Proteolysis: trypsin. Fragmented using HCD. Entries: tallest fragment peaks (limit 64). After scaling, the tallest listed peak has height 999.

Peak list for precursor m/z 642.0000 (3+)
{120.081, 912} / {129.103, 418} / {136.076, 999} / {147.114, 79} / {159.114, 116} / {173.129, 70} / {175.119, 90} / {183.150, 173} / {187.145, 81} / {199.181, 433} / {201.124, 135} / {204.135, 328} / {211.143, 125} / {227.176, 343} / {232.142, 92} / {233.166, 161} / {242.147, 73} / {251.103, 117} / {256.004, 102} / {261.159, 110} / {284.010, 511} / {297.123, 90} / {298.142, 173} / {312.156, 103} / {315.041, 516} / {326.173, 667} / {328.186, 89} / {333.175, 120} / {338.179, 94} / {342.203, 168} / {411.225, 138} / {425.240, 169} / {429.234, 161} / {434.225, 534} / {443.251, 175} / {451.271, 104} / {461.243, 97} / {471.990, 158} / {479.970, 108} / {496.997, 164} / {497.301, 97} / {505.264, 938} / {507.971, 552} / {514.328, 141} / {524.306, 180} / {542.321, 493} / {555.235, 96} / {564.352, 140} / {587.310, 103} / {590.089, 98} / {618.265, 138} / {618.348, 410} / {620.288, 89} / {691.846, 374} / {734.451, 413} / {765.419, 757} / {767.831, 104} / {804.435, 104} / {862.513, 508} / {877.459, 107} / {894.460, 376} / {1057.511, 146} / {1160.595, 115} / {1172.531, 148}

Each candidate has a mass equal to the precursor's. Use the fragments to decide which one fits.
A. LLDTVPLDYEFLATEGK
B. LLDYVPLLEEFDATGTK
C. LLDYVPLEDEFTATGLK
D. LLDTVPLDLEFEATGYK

A; LLDTVPLDYEFLATEGK. b and y ions with a match: 14 for A, 4 for B, 5 for C and 8 for D.

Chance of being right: 90%
Fragment matches: imm(F) = 120.081, y1-H2O = 129.103, imm(Y) = 136.076, y1 = 147.114, internal-TV-CO = 173.129, internal-PL-CO = 183.150, a2 = 199.181, internal-TV = 201.124, y2 = 204.135, internal-PL = 211.143, b2 = 227.176, internal-FL-CO = 233.166, internal-FL = 261.159, internal-PLD = 326.173, y3 = 333.175, b3 = 342.203, b4-H2O = 425.240, internal-LDTV = 429.234, y4 = 434.225, b4 = 443.251, internal-EFLA = 461.243, y5 = 505.264, a5 = 514.328, b5-H2O = 524.306, b5 = 542.321, y6 = 618.348, y12++ = 691.846, b7-H2O = 734.451, y7 = 765.419, y8 = 894.460, y9 = 1057.511